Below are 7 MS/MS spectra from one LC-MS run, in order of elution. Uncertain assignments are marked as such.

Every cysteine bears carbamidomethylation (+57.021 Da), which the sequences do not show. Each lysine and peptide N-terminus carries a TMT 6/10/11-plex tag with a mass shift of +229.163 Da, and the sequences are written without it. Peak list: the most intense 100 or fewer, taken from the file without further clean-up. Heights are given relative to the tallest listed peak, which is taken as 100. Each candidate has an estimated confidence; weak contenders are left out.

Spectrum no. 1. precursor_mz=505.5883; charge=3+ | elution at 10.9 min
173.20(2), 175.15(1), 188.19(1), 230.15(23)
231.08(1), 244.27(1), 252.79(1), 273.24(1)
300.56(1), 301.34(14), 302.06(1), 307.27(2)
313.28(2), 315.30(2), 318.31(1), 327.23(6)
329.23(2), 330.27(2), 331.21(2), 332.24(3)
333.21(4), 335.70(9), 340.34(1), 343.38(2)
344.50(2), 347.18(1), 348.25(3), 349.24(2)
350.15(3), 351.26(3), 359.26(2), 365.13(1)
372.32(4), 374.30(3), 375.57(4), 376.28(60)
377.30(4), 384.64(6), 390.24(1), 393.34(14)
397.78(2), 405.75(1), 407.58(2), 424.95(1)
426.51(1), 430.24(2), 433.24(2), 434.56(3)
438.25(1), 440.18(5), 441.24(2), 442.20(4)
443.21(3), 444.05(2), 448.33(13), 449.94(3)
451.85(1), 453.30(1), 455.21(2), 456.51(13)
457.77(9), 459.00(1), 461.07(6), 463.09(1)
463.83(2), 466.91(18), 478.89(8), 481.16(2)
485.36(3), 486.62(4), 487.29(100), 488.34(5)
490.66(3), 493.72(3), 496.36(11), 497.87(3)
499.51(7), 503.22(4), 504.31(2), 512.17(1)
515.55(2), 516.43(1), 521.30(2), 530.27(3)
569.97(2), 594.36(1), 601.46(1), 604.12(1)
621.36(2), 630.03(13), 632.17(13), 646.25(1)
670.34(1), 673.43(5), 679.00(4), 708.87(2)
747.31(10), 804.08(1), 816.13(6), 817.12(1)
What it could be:
  EQNET(ph)DIK | toss-up, 40%
What each peak is:
301.34 → b3++
331.21 → a1+
376.28 → y1+
377.30 → y1+ M+1
393.34 → y4++
456.51 → b5++
457.77 → y5++
487.29 → b2+
488.34 → b2+ M+1
521.30 → b7-H3PO4++

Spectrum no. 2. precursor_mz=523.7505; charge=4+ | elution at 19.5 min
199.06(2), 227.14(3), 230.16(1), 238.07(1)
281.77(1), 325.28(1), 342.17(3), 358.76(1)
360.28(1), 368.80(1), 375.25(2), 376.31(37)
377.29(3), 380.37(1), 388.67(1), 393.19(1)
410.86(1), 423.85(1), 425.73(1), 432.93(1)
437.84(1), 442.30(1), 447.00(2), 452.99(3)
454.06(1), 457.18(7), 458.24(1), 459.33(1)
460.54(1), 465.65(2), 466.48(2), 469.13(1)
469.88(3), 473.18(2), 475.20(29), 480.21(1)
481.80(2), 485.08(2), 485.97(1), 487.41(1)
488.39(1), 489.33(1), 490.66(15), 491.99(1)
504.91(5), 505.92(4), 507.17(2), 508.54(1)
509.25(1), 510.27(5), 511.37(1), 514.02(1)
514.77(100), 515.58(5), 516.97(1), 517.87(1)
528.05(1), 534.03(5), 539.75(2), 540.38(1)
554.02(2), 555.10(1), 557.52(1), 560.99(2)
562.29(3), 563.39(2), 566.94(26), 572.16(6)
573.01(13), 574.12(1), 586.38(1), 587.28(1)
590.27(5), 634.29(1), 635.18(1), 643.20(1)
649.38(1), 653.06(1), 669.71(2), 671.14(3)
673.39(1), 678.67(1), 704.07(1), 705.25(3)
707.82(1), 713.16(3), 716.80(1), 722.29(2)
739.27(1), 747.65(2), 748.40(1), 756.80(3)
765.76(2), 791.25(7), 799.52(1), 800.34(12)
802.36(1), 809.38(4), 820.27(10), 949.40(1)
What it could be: no reliable match

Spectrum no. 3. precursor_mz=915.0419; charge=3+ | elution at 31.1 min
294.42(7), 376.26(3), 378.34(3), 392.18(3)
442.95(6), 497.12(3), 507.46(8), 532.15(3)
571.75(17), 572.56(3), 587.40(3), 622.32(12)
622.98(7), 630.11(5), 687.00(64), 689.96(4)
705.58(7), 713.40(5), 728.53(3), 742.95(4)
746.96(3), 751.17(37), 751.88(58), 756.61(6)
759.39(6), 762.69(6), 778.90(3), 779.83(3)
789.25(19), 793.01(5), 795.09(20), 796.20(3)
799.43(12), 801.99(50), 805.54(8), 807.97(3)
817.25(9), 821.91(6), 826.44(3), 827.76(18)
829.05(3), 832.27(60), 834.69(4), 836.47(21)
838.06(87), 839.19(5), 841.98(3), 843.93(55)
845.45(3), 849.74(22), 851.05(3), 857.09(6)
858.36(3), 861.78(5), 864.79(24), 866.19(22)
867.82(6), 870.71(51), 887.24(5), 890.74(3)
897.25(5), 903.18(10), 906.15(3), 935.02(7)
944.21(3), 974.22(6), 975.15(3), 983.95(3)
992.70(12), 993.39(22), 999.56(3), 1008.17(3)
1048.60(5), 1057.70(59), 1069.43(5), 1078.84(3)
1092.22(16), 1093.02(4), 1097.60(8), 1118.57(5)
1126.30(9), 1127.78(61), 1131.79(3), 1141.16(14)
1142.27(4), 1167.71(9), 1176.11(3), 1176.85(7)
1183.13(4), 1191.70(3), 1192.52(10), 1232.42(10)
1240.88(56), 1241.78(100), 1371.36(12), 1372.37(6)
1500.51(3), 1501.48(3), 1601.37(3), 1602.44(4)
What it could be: no reliable match

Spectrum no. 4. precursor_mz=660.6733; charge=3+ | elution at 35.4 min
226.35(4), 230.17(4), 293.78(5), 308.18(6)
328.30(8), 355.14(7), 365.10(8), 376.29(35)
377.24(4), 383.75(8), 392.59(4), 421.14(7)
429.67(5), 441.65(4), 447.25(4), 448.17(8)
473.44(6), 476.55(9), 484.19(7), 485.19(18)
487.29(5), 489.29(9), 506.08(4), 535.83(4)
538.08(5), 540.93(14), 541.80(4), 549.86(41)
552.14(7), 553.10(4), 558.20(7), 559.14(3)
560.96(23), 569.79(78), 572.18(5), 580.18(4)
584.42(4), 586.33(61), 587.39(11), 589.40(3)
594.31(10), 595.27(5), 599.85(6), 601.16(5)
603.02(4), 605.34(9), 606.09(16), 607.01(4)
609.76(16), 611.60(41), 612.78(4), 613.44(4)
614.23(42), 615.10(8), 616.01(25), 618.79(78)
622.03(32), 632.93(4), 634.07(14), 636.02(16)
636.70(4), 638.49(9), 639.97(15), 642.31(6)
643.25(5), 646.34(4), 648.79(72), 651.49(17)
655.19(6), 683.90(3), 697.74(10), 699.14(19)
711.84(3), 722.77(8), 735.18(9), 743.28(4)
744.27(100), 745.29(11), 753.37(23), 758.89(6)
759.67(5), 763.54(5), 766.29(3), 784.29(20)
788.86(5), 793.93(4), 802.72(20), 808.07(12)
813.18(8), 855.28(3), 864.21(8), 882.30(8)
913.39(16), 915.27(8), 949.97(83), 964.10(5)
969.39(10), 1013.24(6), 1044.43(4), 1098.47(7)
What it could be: unassigned

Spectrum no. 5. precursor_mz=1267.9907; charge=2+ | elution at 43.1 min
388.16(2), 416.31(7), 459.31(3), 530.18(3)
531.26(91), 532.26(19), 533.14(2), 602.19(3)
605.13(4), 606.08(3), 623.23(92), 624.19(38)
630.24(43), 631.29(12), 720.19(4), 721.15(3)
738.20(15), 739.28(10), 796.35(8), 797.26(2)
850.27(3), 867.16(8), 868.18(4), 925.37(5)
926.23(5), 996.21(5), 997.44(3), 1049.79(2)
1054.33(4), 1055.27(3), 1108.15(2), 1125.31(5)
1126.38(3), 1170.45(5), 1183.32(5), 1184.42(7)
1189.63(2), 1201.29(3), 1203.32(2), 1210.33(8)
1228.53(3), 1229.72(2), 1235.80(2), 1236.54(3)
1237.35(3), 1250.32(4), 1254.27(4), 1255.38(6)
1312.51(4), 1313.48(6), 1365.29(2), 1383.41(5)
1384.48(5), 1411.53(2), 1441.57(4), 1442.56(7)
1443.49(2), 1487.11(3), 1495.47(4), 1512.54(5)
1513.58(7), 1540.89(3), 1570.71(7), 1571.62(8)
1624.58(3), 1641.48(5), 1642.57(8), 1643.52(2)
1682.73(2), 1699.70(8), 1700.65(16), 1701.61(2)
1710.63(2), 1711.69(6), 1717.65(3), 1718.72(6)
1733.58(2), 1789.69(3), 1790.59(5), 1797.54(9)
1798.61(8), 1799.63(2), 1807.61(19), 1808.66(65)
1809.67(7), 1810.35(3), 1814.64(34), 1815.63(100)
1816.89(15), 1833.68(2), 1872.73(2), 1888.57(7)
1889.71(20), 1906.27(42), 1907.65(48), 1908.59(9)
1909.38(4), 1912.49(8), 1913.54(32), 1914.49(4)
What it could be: none found

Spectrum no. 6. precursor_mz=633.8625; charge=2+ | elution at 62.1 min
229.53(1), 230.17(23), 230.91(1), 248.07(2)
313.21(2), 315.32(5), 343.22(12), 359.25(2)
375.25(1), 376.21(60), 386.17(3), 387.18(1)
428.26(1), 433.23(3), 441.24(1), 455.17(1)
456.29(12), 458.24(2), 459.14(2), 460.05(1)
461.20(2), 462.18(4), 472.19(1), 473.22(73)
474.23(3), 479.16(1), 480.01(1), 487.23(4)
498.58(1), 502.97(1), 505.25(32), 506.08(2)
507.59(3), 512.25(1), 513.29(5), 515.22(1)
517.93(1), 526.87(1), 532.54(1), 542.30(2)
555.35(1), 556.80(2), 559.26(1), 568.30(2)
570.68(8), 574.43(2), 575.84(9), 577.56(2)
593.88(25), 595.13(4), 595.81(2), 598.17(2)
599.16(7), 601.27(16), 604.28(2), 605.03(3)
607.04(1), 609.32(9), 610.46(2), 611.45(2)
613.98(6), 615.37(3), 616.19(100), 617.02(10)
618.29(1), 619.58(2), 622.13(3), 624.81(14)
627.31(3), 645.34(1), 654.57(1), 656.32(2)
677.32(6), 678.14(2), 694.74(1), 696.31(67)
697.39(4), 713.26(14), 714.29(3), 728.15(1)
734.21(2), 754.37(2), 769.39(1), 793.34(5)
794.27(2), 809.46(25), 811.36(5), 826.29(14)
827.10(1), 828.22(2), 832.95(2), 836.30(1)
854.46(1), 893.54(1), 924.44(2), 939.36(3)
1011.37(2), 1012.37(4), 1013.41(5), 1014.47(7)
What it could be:
  LLGGPGS(ph)K | toss-up, 60%
What each peak is:
315.32 → a1+
343.22 → b1+
376.21 → y1+
456.29 → b2+
513.29 → b3+
624.81 → precursor-H2O++
656.32 → y5-H3PO4+
713.26 → y6-H3PO4+
714.29 → y6-H3PO4+ M+1
811.36 → y6+

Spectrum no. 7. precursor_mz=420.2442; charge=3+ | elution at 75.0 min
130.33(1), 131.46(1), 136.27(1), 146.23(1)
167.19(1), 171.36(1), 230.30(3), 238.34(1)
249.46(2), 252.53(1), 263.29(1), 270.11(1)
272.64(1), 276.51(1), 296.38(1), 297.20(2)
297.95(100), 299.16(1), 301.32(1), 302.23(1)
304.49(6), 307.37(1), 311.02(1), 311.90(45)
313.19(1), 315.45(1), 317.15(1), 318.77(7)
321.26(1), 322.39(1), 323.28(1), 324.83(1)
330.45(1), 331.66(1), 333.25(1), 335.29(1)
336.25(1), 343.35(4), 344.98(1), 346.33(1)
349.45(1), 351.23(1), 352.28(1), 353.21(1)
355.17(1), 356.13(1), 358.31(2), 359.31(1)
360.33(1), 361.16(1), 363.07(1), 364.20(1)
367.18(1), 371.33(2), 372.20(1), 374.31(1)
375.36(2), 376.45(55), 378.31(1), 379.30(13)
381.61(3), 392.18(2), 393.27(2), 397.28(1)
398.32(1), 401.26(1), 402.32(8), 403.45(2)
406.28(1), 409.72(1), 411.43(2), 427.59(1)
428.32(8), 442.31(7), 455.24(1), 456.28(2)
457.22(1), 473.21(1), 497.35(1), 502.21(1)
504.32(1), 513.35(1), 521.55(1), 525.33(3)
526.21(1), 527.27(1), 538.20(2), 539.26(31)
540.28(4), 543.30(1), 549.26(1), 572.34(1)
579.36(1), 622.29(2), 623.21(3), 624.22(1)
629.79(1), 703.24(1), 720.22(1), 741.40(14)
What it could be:
  LLT(ph)PPPRR | likely, 70%
What each peak is:
311.90 → y5++
318.77 → b4-H3PO4++
343.35 → b1+
402.32 → y6++
428.32 → y3+
525.33 → y4+
526.21 → y4+ M+1
539.26 → b3-H3PO4+
540.28 → b3-H3PO4+ M+1

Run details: The specimen is from Homo sapiens. Proteolysis was carried out with trypsin. MS instrument: Orbitrap Fusion Lumos | fragmentation: CID. Fragment tolerance: 0.5 m/z.